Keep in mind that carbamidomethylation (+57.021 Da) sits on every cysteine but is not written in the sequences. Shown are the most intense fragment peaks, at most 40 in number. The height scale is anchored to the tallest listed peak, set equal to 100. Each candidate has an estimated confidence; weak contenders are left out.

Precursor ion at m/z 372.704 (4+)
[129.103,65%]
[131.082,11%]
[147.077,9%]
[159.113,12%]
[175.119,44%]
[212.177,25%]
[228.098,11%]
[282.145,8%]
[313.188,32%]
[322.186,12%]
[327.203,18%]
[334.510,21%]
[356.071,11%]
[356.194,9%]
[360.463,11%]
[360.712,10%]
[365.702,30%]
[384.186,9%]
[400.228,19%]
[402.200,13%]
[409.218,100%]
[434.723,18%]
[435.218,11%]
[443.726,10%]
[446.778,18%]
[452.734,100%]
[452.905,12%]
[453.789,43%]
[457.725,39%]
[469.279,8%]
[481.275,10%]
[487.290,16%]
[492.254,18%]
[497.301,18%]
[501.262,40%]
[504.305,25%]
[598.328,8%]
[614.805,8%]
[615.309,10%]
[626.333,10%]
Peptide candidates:
1. LKGTSPSSSSRPQR - almost certain
Modifications: none
Molecular formula: C60H106N22O22
Bond coverage: 7 of 13
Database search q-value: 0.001
Protein match: Nuclear pore complex protein Nup93 (NUP93, Q8N1F7)
Protein's organism: Homo sapiens
Measured neutral mass: 1486.787 Da
Ion assignments:
[129.103,65%] "?"
[131.082,11%] "?"
[147.077,9%] "?"
[159.113,12%] "?"
[175.119,44%] "y1"
[212.177,25%] "?"
[228.098,11%] "?"
[282.145,8%] "?"
[313.188,32%] "?"
[322.186,12%] "y5²⁺"
[327.203,18%] "?"
[334.510,21%] "y9³⁺"
[356.071,11%] "?"
[356.194,9%] "?"
[360.463,11%] "?"
[360.712,10%] "?"
[365.702,30%] "y6²⁺"
[384.186,9%] "?"
[400.228,19%] "y3"
[402.200,13%] "?"
[409.218,100%] "y7²⁺"
[434.723,18%] "?"
[435.218,11%] "?"
[443.726,10%] "y8-H2O²⁺"
[446.778,18%] "?"
[452.734,100%] "y8²⁺"
[452.905,12%] "?"
[453.789,43%] "?"
[457.725,39%] "?"
[469.279,8%] "b5-H2O"
[481.275,10%] "?"
[487.290,16%] "b5"
[492.254,18%] "y9-H2O²⁺"
[497.301,18%] "?"
[501.262,40%] "y9²⁺"
[504.305,25%] "?"
[598.328,8%] "?"
[614.805,8%] "y12-H2O²⁺"
[615.309,10%] "y12-H2O²⁺ iso1"
[626.333,10%] "y5-NH3"

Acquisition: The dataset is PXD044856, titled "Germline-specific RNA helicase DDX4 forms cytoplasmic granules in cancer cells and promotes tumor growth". The sample under study is from Homo sapiens. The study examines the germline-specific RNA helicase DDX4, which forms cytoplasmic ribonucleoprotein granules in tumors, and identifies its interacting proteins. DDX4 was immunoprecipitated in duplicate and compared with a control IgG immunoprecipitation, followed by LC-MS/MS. Sample details: treatment: anti-DDX4 immunoprecipitation; extract: immunoprecipitate. Proteolytic enzyme: trypsin. How were the spectra acquired? On LTQ Orbitrap Elite, using HCD.